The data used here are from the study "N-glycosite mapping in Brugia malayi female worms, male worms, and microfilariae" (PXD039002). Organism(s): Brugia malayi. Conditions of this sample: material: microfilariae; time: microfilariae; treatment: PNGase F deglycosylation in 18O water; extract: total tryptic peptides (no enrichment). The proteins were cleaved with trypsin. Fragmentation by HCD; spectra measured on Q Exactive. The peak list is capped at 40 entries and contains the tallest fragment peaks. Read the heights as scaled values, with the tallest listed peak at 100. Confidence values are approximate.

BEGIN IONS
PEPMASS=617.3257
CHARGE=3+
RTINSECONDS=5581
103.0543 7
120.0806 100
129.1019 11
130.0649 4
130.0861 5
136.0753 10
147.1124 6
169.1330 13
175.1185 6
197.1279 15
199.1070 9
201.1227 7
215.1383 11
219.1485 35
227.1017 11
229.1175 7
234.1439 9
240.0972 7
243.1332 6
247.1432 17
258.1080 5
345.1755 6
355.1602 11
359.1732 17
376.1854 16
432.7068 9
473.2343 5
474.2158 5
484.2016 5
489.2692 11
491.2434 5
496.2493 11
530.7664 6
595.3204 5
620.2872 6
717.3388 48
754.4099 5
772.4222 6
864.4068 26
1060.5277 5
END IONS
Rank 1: FVEIITSPVFPEQESK [confident, 99%]
Molecular formula: C86H132N18O27 | Precursor error: +2.3 ppm | Cleavages seen: 10 of 15 | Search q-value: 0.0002 | Protein: Elongation of very long chain fatty acids protein (Bma-elo-1, A0A1I9GCL3) | Residues: 80-95 | Measured neutral mass: 1848.955 Da | Order not shown by the fragments: F1-V2, I5-S7, P8-V9, Q13-E14
Fragment assignments:
120.0806,imm F
129.1019,y1-H2O
130.0861,y1-NH3
147.1124,y1
169.1330,int. PV-CO
197.1279,int. PV
199.1070,int. PE-CO
201.1227,int. VE-CO
215.1383,int. IT
219.1485,a2
227.1017,int. PE
229.1175,int. VE
234.1439,y2
240.0972,int. EQ-H2O
243.1332,int. EI
247.1432,b2
258.1080,int. EQ
345.1755,y3-H2O
355.1602,int. PEQ
359.1732,y6++
376.1854,b3
432.7068,y7++
473.2343,y4-H2O
474.2158,y4-NH3
484.2016,int. PEQE
489.2692,b4
491.2434,y4
530.7664,y9++
620.2872,y5
717.3388,y6
772.4222,b7-H2O
864.4068,y7
1060.5277,y9